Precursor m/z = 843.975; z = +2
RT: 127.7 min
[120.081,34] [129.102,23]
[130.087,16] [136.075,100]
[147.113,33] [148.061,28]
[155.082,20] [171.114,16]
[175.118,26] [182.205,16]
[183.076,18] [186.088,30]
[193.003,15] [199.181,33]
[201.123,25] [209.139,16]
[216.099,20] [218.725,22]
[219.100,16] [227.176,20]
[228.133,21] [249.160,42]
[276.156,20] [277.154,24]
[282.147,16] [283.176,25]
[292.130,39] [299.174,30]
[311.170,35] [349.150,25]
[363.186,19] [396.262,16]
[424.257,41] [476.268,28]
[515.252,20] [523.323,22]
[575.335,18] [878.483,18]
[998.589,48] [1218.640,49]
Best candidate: IYQGLNPGGVLVLSEK (0.90)
PTMs: none
Formula: C77H127N19O23
Calculated mass: 1685.9352 Da
Matched intensity: 48%
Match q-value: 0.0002
From protein: Carboxy-S-adenosyl-L-methionine synthase (cmoA, B4ETP1)
Protein positions: 155-170
Species: Proteus mirabilis
Residues whose order the peaks leave open: I1-Y2, Q3-N6, P7-L11
Matched peaks:
[120.081,34](unassigned) [129.102,23](y1-H2O)
[130.087,16](y1-NH3) [136.075,100](imm(Y))
[147.113,33](y1) [148.061,28](unassigned)
[155.082,20](unassigned) [171.114,16](unassigned)
[175.118,26](unassigned) [182.205,16](unassigned)
[183.076,18](unassigned) [186.088,30](unassigned)
[193.003,15](unassigned) [199.181,33](unassigned)
[201.123,25](unassigned) [209.139,16](unassigned)
[216.099,20](unassigned) [218.725,22](unassigned)
[219.100,16](unassigned) [227.176,20](unassigned)
[228.133,21](unassigned) [249.160,42](a2)
[276.156,20](y2) [277.154,24](b2)
[282.147,16](unassigned) [283.176,25](unassigned)
[292.130,39](unassigned) [299.174,30](int QGL)
[311.170,35](int PGGV) [349.150,25](int YQG)
[363.186,19](y3) [396.262,16](unassigned)
[424.257,41](int PGGVL) [476.268,28](y4)
[515.252,20](unassigned) [523.323,22](int PGGVLV)
[575.335,18](y5) [878.483,18](unassigned)
[998.589,48](y10) [1218.640,49](unassigned)

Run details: The study covers Candida albicans and Proteus mirabilis HI4320. Experimental condition: strain: HI4320; medium: KBM cell culture medium; treatment: none (unconditioned medium); time: 5 h. The enzyme used for digestion was trypsin. Analysis was carried out on Q Exactive HF.